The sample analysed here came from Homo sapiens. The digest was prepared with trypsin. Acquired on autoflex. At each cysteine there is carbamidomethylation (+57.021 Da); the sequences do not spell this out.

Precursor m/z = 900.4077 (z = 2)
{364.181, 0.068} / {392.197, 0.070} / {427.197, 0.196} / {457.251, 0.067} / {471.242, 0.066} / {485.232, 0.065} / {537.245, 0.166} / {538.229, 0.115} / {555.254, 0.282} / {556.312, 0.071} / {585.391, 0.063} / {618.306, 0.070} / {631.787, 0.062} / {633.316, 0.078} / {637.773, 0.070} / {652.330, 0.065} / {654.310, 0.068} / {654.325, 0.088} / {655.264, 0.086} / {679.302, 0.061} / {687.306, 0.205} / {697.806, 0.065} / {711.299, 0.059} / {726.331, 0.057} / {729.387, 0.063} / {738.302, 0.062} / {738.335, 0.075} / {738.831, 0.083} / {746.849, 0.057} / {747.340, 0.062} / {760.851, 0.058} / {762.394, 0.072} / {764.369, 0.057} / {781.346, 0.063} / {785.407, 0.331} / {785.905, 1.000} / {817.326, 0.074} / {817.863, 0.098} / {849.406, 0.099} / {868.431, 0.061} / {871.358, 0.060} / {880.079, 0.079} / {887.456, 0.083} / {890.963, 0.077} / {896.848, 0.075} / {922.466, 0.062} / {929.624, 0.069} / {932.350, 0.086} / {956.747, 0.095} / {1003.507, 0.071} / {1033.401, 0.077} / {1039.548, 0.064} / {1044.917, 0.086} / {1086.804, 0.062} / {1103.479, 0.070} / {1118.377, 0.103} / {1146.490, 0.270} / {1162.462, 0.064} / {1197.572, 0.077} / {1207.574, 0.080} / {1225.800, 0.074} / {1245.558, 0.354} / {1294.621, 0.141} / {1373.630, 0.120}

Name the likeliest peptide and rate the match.
- LYDQCHDTLVQFGGF (confidence 99%)

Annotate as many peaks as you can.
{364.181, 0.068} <a3> / {392.197, 0.070} <?> / {427.197, 0.196} <y4> / {457.251, 0.067} <?> / {471.242, 0.066} <?> / {485.232, 0.065} <?> / {537.245, 0.166} <?> / {538.229, 0.115} <y5-NH3> / {555.254, 0.282} <y5> / {556.312, 0.071} <?> / {585.391, 0.063} <?> / {618.306, 0.070} <?> / {631.787, 0.062} <y11-H2O++> / {633.316, 0.078} <?> / {637.773, 0.070} <?> / {652.330, 0.065} <?> / {654.310, 0.068} <?> / {654.325, 0.088} <y6> / {655.264, 0.086} <?> / {679.302, 0.061} <?> / {687.306, 0.205} <b11++> / {697.806, 0.065} <?> / {711.299, 0.059} <?> / {726.331, 0.057} <?> / {729.387, 0.063} <?> / {738.302, 0.062} <?> / {738.335, 0.075} <?> / {738.831, 0.083} <?> / {746.849, 0.057} <?> / {747.340, 0.062} <?> / {760.851, 0.058} <b12++> / {762.394, 0.072} <?> / {764.369, 0.057} <?> / {781.346, 0.063} <?> / {785.407, 0.331} <?> / {785.905, 1.000} <?> / {817.326, 0.074} <b6> / {817.863, 0.098} <b14++> / {849.406, 0.099} <?> / {868.431, 0.061} <?> / {871.358, 0.060} <?> / {880.079, 0.079} <?> / {887.456, 0.083} <?> / {890.963, 0.077} <?> / {896.848, 0.075} <?> / {922.466, 0.062} <?> / {929.624, 0.069} <?> / {932.350, 0.086} <b7> / {956.747, 0.095} <?> / {1003.507, 0.071} <?> / {1033.401, 0.077} <b8> / {1039.548, 0.064} <?> / {1044.917, 0.086} <?> / {1086.804, 0.062} <?> / {1103.479, 0.070} <?> / {1118.377, 0.103} <?> / {1146.490, 0.270} <b9> / {1162.462, 0.064} <?> / {1197.572, 0.077} <?> / {1207.574, 0.080} <?> / {1225.800, 0.074} <?> / {1245.558, 0.354} <b10> / {1294.621, 0.141} <?> / {1373.630, 0.120} <b11>

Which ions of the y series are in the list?
y4, y5 and y6.